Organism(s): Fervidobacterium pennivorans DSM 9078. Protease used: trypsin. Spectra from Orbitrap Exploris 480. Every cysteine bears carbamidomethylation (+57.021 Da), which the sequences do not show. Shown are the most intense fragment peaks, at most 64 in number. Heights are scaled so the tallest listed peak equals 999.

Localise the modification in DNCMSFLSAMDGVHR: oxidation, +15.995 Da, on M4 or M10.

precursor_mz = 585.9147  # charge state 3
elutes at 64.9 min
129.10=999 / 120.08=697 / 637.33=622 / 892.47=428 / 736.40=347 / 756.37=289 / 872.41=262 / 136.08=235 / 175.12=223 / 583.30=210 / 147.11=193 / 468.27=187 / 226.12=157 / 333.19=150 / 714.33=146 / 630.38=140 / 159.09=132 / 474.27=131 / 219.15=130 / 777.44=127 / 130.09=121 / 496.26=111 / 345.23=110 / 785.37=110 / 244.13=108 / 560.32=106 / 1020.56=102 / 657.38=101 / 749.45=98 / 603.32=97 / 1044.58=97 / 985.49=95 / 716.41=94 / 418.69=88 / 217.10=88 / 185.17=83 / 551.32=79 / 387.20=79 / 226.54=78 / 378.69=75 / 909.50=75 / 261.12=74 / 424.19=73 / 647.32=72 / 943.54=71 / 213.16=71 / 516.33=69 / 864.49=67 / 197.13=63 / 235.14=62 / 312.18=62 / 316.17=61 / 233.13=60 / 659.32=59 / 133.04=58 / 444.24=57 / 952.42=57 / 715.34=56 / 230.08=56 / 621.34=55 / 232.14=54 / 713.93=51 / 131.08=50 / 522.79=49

The fragment evidence, y7 at 785.37, y8 at 872.41 and y9 at 985.49, agrees with M4 but not with M10. The answer is M4, corresponding to DNCM(+15.99)SFLSAMDGVHR.

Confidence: 99%
Fragment annotation: F immonium = 120.08, y8 = 872.41, y1 = 175.12, y5 = 583.30, y4 = 468.27, y7 = 785.37, y9 = 985.49, y2 = 312.18, C(cam) immonium = 133.04, b2 = 230.08
Probably co-isolated: RFIVGGFDKVYEIGR (3+), giving y2 = 232.14, y3 = 345.23, y4 = 474.27, b4 = 516.33, b6 = 630.38, y5 = 637.33, y6 = 736.40, b7 = 777.44, y7 = 864.49, b8 = 892.47, b9 = 1020.56